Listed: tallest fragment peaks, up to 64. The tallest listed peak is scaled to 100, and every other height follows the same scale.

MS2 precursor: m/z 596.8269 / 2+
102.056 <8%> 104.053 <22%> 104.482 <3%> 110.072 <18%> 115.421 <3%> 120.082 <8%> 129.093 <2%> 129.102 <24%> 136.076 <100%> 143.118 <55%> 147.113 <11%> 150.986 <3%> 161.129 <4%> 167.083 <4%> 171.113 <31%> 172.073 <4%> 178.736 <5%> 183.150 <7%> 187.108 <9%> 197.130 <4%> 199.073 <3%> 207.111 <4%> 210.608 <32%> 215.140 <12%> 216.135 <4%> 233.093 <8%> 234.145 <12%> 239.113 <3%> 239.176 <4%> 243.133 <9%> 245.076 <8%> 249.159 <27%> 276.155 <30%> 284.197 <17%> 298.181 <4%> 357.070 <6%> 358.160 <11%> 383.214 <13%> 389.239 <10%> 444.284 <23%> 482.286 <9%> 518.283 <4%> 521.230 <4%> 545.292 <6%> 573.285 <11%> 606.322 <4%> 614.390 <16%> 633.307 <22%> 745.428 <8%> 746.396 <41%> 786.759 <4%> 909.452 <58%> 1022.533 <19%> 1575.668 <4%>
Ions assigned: nothing assigned
Best match: unassigned

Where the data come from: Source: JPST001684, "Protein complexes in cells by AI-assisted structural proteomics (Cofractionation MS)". Taxon: Bacillus subtilis subsp. subtilis str. 168. Recorded for this sample: strain: 168. Enzymatic digestion was performed using trypsin. MS used: Q Exactive.